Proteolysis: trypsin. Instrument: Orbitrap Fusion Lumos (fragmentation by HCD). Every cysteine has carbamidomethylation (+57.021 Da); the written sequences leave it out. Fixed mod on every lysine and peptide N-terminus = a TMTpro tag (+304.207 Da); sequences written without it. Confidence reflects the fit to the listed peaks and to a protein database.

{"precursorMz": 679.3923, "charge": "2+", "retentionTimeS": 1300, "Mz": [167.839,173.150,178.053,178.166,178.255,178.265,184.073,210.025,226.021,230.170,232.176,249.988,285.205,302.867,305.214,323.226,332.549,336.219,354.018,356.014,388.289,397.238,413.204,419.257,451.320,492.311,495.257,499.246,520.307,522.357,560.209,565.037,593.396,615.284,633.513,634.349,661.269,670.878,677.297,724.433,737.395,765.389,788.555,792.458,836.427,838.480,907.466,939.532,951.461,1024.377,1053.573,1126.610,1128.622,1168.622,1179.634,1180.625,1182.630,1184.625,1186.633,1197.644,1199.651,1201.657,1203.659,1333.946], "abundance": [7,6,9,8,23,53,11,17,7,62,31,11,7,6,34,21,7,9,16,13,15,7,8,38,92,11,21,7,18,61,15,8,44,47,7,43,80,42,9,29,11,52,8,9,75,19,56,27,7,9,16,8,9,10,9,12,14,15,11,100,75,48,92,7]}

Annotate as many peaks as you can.
whole tag (305.214); b1 (419.257); y1 (451.320); a2 (492.311); b2 (520.307); y2 (522.357); y3 (593.396); b3 (634.349); precursor-NH3++ (670.878); y4 (724.433); a4 (737.395); b4 (765.389); b5 (836.427); y5 (838.480); b6 (907.466); y6 (939.532)

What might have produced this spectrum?
NTNMAAK
Probability: 99%
Next best: nothing close

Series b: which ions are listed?
b1, b2, b3, b4, b5 and b6.